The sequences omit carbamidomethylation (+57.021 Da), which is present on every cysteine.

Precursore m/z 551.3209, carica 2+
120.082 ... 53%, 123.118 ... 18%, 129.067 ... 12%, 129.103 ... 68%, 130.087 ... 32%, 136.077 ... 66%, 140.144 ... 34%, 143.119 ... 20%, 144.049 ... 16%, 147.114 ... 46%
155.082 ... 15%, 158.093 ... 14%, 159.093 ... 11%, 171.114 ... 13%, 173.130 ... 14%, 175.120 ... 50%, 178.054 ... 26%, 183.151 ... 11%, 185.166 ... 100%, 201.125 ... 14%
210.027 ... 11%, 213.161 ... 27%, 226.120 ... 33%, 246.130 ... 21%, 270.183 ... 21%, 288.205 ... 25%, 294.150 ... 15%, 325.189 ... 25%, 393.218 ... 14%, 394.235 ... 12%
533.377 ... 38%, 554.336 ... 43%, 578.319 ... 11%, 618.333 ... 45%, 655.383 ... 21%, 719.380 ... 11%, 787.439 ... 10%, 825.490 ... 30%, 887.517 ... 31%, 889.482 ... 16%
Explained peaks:
147.114 y1 +K
294.150 y2 +M[+15.9949]
393.218 y3 +V
618.333 y5 +PQ
719.380 y6 +T
889.482 y8 +GI
213.161 b2 +LV
270.183 b3 +G
129.103 y1-H2O
130.087 y1-NH3
554.336 y5-CH4SO
655.383 y6-CH4SO
825.490 y8-CH4SO
185.166 a2
325.189 int. PQV
Plausible peptides:
1) LVGITPQVM[+15.9949]K, almost certain
PTMs: oxidation on M9
Molecular formula: C49H88N12O14S
Calculated mass: 1100.6264 Da
Taxon: Homo sapiens
Neutral mass: 1100.627 Da
Order not fixed by the main ion series: L1-V2, P6-Q7

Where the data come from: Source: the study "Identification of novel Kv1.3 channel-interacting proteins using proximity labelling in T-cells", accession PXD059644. Sample origin: Homo sapiens. Sample conditions: strain: Jurkat clone E6-1; material: cells; medium: RPMI-1640 with 10% FBS. The proteins were cleaved with trypsin. Tandem mass spectra were obtained on Q Exactive. The software merged each recognised isotope cluster into one peak at charge 1.